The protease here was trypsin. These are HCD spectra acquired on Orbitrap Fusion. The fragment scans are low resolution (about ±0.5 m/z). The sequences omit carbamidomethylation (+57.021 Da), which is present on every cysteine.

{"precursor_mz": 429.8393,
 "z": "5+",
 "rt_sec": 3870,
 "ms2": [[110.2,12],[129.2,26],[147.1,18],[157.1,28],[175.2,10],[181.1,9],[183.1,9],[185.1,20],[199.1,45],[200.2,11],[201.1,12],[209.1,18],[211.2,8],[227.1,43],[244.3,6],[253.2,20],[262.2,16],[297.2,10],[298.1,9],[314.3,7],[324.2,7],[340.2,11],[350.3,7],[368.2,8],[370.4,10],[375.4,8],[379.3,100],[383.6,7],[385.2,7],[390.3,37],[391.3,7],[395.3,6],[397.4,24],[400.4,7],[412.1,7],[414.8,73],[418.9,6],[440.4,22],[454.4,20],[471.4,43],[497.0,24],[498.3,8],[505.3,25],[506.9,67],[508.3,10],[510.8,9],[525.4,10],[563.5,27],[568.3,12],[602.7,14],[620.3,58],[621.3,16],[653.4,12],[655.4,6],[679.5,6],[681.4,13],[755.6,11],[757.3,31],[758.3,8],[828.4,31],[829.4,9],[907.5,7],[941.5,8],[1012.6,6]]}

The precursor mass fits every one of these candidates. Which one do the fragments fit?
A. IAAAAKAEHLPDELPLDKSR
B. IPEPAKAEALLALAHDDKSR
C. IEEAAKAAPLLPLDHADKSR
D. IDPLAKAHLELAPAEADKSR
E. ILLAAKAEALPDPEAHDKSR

B
Matches (b and y ions) = 9 for A, 27 for B, 14 for C, 5 for D and 11 for E.

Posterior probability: 99%
Matched peaks: y6 2+ 379.3 | y7 2+ 414.8 | y9 2+ 506.9 | y5 620.3 | y8 2+ 471.4 | y3 390.3 | y6 757.3 | y7 828.4 | y1-H2O 157.1 | y10 2+ 563.5 | y4 505.3 | y4 2+ 253.2 | b9 2+ 454.4 | y5 isotope 621.3 | y2 262.2 | y17 3+ or b12 2+ 602.7 | imm(H) 110.2 | b3 340.2 | y14 2+ 755.6 | y1 175.2 | b5 508.3 | b10 2+ 510.8 | a2 183.1 | y7 isotope 829.4 | y8 941.5 | b2 211.2 | y6 isotope 758.3 | b9 907.5 | y3 isotope 391.3 | y12 2+ 655.4 | b8 2+ 418.9 | a7 679.5 | y9 1012.6